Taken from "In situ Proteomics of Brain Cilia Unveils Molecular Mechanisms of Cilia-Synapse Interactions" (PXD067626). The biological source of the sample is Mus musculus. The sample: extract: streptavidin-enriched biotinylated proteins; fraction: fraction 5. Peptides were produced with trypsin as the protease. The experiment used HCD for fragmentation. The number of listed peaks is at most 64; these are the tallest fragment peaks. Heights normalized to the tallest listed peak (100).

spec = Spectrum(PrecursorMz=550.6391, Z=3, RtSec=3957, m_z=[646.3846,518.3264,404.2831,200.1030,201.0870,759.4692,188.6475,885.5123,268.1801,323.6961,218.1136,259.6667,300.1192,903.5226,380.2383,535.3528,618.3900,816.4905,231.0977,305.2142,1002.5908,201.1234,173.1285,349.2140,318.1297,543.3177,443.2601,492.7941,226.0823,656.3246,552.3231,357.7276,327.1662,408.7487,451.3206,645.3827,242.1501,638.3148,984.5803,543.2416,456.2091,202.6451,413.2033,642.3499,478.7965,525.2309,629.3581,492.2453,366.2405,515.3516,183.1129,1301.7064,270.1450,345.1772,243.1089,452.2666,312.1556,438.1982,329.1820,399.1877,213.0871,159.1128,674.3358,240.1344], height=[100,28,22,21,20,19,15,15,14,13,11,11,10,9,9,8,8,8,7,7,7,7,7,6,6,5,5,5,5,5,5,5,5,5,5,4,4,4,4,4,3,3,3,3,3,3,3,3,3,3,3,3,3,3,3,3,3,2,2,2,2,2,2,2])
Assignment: [+304.2071]-VNQIGSVTESLQA [low, 50%] / [+304.2071]-VNQIGSVTESIQA [low, 50%]
The I/L forms fit the peaks equally well.
Precursor neutral mass: 1648.895 Da
Peak annotations, assuming the first: 218.1136 y2 +QA, 404.2831 b1 +[+304.2071]-V, 518.3264 b2 +N, 646.3846 b3 +Q, 759.4692 b4 +I, 816.4905 b5 +G, 903.5226 b6 +S, 1002.5908 b7 +V, 200.1030 y2-H2O, 201.0870 y2-NH3, 629.3581 b3-NH3, 885.5123 b6-H2O, 984.5803 b7-H2O, 1301.7064 b10-H2O, 618.3900 a3, 173.1285 int VT-CO, 183.1129 int VT-H2O, 201.1234 int VT, 213.0871 int TE-H2O, 231.0977 int TE, 242.1501 int QI, 243.1089 int NQ, 300.1192 int TES-H2O, 318.1297 int TES, 329.1820 int SLQ, 345.1772 int GSVT, 305.2142 tag ion